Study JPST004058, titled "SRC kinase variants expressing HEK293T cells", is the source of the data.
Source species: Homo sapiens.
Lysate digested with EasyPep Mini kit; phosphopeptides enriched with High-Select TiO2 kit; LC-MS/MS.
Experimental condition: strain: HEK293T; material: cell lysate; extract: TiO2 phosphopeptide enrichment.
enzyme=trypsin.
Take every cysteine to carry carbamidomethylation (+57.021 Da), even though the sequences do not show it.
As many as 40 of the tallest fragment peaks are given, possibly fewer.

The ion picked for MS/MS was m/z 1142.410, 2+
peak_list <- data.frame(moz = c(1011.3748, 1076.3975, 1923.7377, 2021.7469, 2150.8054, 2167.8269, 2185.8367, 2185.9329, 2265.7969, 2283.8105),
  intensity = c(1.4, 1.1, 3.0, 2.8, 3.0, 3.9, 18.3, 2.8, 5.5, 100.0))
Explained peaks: b17+ = 2021.75, b17++ = 1011.37, b18+ +E = 2150.81, b17-H3PO4+ = 1923.74, precursor+ = 2283.81
Rank 1: KPAQEETEETS[Phospho]SQES[Phospho]AEED (long shot, 10%); alternatively KPAQEETEETSS[Phospho]QES[Phospho]AEED (long shot, 10%); alternatively KPAQEETEETS[Phospho]S[Phospho]QESAEED (long shot, 10%); alternatively KPAQEET[Phospho]EETSSQES[Phospho]AEED (long shot, 5%)
Observed mass: 2282.805 Da